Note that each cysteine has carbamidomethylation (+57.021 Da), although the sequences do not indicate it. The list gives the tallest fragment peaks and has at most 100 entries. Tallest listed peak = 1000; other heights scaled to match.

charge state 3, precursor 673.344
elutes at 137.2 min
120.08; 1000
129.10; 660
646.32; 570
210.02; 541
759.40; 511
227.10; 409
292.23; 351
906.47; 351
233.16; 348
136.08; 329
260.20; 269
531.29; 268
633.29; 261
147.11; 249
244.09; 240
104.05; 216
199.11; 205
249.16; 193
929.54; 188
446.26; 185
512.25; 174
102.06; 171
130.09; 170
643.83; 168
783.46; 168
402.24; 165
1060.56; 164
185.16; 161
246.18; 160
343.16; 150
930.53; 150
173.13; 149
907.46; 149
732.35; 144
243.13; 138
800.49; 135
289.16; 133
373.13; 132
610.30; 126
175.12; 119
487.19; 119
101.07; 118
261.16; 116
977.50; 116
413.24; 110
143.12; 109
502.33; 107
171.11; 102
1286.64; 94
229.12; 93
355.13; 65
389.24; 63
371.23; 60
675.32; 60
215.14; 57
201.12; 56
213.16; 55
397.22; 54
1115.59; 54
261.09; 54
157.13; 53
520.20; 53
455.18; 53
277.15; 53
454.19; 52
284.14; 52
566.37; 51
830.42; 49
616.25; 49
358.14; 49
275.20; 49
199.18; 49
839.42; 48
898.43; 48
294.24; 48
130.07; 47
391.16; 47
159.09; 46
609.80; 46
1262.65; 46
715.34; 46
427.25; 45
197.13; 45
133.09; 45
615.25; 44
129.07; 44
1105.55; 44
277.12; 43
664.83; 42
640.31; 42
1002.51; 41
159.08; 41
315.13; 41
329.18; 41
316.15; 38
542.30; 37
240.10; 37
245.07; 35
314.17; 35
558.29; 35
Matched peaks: imm(Q) (101.07), imm(E) (102.06), imm(M) (104.05), imm(F) (120.08), y(1)-H2O (129.10), y(1)-NH3 (130.09), y(1) (147.11), a(2) (233.16), y(2) (260.20), b(2) (261.16), internal-EQG (315.13), internal-NEV (343.16), internal-ENE-H2O (355.13), internal-PEM (358.14), y(3)-H2O (371.23), internal-ENE (373.13), y(3) (389.24), internal-FEN (391.16), internal-GLLE (413.24), internal-PEME (487.19), y(4) (502.33), internal-FENE (520.20), internal-PEMEQ (615.25), b(5) (633.29), y(11)²⁺ (643.83), b(6)-NH3 (715.34), b(6) (732.35), y(7)-NH3 (783.46), y(7) (800.49), y(8) (929.54), y(9) (1060.56), y(11) (1286.64)
Best hit: LFENEVPEMEQGLLEIK
How sure: confident
Modifications: none; Explained intensity: 41%

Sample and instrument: Digestion enzyme: trypsin. Which instrument and fragmentation? Q Exactive HF and HCD.